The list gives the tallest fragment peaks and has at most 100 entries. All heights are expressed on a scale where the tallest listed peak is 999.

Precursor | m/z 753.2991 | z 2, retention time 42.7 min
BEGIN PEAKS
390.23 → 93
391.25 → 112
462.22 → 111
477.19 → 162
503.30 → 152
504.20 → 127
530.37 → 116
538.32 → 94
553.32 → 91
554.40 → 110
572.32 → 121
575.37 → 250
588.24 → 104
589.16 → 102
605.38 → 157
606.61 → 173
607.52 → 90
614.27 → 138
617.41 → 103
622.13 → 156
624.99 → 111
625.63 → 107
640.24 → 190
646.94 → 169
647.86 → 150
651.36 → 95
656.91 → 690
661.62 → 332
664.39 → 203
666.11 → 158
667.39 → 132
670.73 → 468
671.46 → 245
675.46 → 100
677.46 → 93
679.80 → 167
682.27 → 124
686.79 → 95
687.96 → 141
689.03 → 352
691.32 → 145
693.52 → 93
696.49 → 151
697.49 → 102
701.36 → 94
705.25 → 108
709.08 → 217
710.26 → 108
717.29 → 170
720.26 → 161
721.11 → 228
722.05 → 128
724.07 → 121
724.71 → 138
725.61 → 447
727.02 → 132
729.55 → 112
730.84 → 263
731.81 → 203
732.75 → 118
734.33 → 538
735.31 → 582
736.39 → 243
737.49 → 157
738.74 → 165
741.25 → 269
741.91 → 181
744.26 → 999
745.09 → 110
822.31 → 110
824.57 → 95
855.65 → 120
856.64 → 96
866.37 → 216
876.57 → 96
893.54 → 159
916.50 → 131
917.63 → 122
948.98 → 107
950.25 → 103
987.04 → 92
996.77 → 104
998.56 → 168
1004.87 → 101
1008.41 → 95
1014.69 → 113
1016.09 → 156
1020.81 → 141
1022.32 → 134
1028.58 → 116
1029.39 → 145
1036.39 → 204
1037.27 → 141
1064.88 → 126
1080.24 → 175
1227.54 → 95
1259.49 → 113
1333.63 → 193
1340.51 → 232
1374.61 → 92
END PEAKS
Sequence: MDDDYEAYHSLF [very high]
Mods: none
Formula: C67H88N14O24S
Precursor error: +1.3 ppm
Bond coverage: 7 of 11
Measured neutral mass: 1504.584 Da
Specificity: one end was not made by the enzyme
Order not shown by the fragments: E6-Y8, H9-S10
Peak labels:
477.19 b4
503.30 y4
622.13 b5-H2O
640.24 b5
670.73 b11^2+
687.96 y11^2+
744.26 precursor-H2O^2+
822.31 b7-H2O
866.37 y7
1029.39 y8
1227.54 b10
1259.49 y10
1340.51 b11
1374.61 y11

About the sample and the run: Sample details: run type: standard; material: synthetic tryptic peptide pool. The instrument was Orbitrap Fusion ETD, and the fragmentation method was CID. Fragments were measured at unit resolution, so match them within 0.5 m/z. Origin: chemical peptide synthesis.